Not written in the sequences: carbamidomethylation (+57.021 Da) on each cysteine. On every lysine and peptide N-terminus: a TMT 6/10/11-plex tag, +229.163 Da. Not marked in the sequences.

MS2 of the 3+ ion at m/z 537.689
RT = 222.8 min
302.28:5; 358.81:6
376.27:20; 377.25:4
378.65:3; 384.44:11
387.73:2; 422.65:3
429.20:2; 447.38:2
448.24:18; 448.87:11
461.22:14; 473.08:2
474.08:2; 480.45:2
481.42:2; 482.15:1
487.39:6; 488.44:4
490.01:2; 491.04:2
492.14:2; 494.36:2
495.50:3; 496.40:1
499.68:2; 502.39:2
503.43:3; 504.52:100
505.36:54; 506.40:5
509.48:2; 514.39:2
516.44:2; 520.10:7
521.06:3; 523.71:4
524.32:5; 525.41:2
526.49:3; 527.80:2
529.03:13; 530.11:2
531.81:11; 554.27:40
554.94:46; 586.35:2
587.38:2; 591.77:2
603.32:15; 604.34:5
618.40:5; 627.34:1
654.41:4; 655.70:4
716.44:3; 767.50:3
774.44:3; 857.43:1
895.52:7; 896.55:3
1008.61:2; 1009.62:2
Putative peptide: TLPLLQLVQK (0.99)
Modified residues: only the fixed ones
Chemical formula: C70[13C]8H137N15[15N]2O18
Theoretical neutral mass: 1610.0537 Da
Share of listed intensity explained: 54%
Backbone bonds with an ion: 6 of 9
Species: Rattus norvegicus
Neutral mass: 1610.045 Da
Residues the ladder does not order: T1-L4
Labelled peaks:
m/z 376.27: y1+
m/z 603.32: y3+
m/z 302.28: y3++
m/z 716.44: y4+
m/z 358.81: y4++
m/z 422.65: y5++
m/z 654.41: b4+
m/z 767.50: b5+
m/z 384.44: b5++
m/z 895.52: b6+
m/z 448.24: b6++
m/z 1008.61: b7+
m/z 554.27: b8++
m/z 618.40: b9++
m/z 586.35: y3-NH3+
m/z 504.52: b7++ or y2+
m/z 531.81: precursor-H2O+++
m/z 377.25: y1+ isotope
m/z 604.34: y3+ isotope
m/z 896.55: b6+ isotope
m/z 1009.62: b7+ isotope

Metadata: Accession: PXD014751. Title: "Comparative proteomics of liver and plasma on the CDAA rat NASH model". The sample was sourced from Rattus norvegicus. Sample conditions: strain: Han Wistar (RjHan:WI); time: 12 weeks on diet; diet: CDAA and CSAA animals mixed in one TMT plex. The protease here was trypsin. MS2 spectra: CID, acquired on Orbitrap Fusion Lumos. Fragment m/z values are accurate only to about 0.5.